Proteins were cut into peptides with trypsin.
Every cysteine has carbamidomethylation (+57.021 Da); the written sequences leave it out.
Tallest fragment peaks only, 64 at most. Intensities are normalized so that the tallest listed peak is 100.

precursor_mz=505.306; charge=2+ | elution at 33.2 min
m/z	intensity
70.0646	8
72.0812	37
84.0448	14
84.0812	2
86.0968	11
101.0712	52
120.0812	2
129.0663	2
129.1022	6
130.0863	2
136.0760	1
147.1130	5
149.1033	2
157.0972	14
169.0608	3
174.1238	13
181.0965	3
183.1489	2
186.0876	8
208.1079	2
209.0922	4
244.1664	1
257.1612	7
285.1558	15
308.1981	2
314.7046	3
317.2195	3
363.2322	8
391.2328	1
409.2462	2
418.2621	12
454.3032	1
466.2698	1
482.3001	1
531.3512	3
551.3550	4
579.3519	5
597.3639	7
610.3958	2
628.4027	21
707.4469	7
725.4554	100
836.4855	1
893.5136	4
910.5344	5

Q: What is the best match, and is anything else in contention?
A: VGQPPLTGLK (99%)

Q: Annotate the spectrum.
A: imm. P at 70.0646, imm. V at 72.0812, imm. Q-NH3 at 84.0448, imm. K-NH3 at 84.0812, imm. L/I at 86.0968, imm. Q at 101.0712, a2+ at 129.1022, y1-NH3+ at 130.0863, y1+ at 147.1130, b2+ at 157.0972, internal GQ at 186.0876, a3+ at 257.1612, b3+ at 285.1558, internal PPL at 308.1981, y6++ at 314.7046, y3+ at 317.2195, y7++ at 363.2322, internal PPLT at 409.2462, y4+ at 418.2621, internal PPLTG at 466.2698, internal PLTGL at 482.3001, y5+ at 531.3512, internal PPLTGL at 579.3519, y6-H2O+ at 610.3958, y6+ at 628.4027, y7-H2O+ at 707.4469, y7+ at 725.4554, y8-NH3+ at 836.4855, y9-NH3+ at 893.5136, y9+ at 910.5344